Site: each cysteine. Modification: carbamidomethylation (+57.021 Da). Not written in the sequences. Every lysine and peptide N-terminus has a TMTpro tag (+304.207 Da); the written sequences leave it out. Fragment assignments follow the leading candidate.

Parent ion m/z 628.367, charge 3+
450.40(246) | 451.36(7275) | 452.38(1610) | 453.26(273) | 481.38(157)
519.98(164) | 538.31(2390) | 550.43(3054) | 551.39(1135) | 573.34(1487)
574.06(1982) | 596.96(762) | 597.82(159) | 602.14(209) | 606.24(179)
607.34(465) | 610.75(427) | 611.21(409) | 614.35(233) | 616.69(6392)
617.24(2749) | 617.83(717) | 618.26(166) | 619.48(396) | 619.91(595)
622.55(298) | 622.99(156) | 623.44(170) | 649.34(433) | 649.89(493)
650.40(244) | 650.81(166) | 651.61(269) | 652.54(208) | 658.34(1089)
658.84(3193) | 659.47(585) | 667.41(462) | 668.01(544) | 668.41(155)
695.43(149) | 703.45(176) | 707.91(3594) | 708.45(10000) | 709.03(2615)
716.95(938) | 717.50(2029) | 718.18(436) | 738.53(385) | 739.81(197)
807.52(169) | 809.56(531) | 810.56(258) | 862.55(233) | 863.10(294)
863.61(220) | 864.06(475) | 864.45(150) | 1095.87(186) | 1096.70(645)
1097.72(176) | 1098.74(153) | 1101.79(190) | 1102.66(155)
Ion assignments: 451.36 -> y1 +K; 550.43 -> y2 +V; 651.61 -> y3 +T; 738.53 -> y4 +S; 809.56 -> y5 +A; 649.34 -> b3 +CLA; 573.34 -> b9++; 616.69 -> b10++ +S; 667.41 -> b11++ +T; 716.95 -> b12++ +V; 658.34 -> b11-H2O++; 707.91 -> b12-H2O++; 452.38 -> y1 isotope; 551.39 -> y2 isotope; 810.56 -> y5 isotope
Best candidate: CLATGPGIASTVK
Certainty: very high, 99%
Formula: C70[13C]14H145N17[15N]4O24S
Calculated monoisotopic mass: 1882.0843 Da
Share of listed intensity explained: 44%
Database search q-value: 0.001
Organism: Homo sapiens
Stretches of unproven order: C1-A3, T4-I8

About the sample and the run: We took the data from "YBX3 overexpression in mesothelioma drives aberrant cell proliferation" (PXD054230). The sample is from Homo sapiens. Conditions of this sample: material: cultured cells; extract: OOPS interface (RNA-bound proteins); mixed conditions: mesothelioma patient-derived cell lines 7T, 8T, 13T and healthy primary control cells. Peptides were produced with trypsin as the protease. Mass spectrometer: Orbitrap Fusion Lumos. Fragmentation method: CID. Low-resolution MS/MS; allow 0.5 m/z on fragment masses.